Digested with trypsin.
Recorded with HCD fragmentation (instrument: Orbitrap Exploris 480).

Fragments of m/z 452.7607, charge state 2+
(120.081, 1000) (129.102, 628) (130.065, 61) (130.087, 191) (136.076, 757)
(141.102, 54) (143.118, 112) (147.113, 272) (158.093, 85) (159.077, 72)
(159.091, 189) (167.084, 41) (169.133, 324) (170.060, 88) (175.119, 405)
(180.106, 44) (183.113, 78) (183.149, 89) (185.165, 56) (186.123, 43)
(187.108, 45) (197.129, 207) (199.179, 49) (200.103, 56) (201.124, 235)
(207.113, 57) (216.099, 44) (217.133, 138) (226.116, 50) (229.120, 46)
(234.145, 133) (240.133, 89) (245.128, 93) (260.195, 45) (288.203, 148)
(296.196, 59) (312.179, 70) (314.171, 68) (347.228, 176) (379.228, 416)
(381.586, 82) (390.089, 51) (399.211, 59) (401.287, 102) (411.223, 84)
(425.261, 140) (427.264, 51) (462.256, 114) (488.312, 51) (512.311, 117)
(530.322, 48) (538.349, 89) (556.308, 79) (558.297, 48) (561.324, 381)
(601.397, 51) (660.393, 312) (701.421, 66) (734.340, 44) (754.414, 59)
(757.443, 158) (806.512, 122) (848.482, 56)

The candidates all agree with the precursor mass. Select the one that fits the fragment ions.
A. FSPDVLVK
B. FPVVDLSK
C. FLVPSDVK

Best fit: B
Number of matched b and y ions: 3 for A, 10 for B and 3 for C.

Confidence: secure
Labelled peaks:
| m/z | ion |
|---|---|
| 120.081 | imm. F |
| 129.102 | y(1)-H2O |
| 379.228 | y(7)(2+) |
| 561.324 | y(5) |
| 660.393 | y(6) |
| 147.113 | y(1) |
| 130.087 | y(1)-NH3 |
| 347.228 | y(3) |
| 757.443 | y(7) |
| 217.133 | a(2) |
| 234.145 | y(2) |
| 462.256 | y(4) |
| 245.128 | b(2) |
| 411.223 | int PVVD |
| 314.171 | int VVD |
| 296.196 | int PVV |
| 558.297 | b(5) |